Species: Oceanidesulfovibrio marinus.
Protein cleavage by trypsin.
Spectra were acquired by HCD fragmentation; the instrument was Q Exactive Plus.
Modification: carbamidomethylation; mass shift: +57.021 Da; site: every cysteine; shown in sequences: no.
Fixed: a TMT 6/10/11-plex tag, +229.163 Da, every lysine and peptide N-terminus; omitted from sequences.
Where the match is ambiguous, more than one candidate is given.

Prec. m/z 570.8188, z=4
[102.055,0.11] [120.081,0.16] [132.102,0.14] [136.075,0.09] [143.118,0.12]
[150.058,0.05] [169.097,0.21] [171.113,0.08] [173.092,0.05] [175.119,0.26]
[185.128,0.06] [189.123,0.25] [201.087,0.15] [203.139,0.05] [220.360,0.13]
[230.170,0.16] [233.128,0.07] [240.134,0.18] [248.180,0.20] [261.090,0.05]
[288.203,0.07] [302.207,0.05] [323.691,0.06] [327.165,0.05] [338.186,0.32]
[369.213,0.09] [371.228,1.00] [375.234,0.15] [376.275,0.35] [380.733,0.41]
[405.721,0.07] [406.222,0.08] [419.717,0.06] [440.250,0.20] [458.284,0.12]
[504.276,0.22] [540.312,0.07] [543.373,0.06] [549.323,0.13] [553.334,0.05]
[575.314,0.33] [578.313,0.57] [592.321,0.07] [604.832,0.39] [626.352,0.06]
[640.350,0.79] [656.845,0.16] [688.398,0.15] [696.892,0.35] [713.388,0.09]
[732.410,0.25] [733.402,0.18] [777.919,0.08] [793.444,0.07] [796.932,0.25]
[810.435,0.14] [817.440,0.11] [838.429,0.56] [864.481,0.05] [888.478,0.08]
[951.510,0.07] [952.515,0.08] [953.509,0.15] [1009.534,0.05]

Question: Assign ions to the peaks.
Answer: 175.12 = y1, 288.20 = y2, 375.23 = y3, 504.28 = y4, 575.31 = y5, 688.40 = y6, 817.44 = y7, 888.48 = y8, 540.31 = b5++, 604.83 = b6++, 640.35 = b7++, 696.89 = b8++, 732.41 = b9++, 796.93 = b10++, 953.51 = b13++, 592.32 = y11-H2O++, 656.85 = y12-H2O++, 173.09 = EA-CO internal, 185.13 = AL internal, 201.09 = EA internal, 102.06 = E immonium, 120.08 = F immonium, 230.17 = cleaved tag

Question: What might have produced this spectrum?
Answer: KEFSEEALAELAESIR [0.99]

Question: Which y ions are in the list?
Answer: y1, y2, y3, y4, y5, y6, y7 and y8.

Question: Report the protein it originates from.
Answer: Chromosome partitioning protein ParB (DQK91_04125, A0A6P1ZJU7), residues 45 to 60.

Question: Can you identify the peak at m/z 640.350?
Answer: Assignment for m/z 640.350: b7++, i.e. the first 7 residues (KEFSEEA), charge 2+.

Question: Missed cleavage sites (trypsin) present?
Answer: Missed sites: 1, after K1.